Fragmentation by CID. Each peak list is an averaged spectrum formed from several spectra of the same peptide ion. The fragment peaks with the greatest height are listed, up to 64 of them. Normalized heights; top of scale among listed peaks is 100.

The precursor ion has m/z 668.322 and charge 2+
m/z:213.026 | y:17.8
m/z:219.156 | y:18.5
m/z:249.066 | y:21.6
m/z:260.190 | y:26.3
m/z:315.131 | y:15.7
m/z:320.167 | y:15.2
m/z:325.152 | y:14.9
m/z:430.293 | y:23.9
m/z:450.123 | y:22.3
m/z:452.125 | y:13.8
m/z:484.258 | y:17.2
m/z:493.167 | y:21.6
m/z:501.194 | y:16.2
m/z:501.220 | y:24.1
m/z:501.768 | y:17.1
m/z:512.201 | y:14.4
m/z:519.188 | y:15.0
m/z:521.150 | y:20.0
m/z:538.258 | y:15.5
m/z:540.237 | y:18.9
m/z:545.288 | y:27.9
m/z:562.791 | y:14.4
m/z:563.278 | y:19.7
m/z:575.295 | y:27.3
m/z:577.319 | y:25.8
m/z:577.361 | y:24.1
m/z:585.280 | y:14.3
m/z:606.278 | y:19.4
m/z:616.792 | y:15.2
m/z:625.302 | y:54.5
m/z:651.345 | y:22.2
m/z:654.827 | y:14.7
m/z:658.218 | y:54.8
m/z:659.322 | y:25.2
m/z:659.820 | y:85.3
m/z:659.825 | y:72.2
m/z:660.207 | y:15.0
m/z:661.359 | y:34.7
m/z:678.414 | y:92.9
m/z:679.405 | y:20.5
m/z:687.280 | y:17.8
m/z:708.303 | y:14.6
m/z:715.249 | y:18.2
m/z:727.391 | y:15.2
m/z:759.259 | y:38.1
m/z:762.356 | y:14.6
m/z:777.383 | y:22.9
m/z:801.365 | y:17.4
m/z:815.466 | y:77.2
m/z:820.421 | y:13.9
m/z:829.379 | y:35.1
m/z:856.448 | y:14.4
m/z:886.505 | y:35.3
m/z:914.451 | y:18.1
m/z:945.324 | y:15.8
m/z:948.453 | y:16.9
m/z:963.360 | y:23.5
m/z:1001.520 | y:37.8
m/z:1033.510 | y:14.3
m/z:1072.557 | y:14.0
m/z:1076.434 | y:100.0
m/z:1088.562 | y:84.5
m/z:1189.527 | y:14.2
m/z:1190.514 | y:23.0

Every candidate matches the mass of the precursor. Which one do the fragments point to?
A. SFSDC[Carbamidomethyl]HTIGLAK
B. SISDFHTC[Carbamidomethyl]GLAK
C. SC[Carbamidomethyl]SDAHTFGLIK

Answer C: SC[Carbamidomethyl]SDAHTFGLIK.

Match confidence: 99%
Labelled peaks: 1076.434 (b10) | 678.414 (y6) | 659.820 (prec-NH3(2+)) | 1088.562 (y10) | 815.466 (y7) | 658.218 (b6) | 759.259 (b7) | 1001.520 (y9) | 886.505 (y8) | 260.190 (y2) | 659.322 (prec-H2O(2+)) | 577.361 (y5) | 430.293 (y4) | 963.360 (b9) | 450.123 (b4) | 493.167 (a5) | 521.150 (b5) | 945.324 (b9-H2O) | 1189.527 (b11)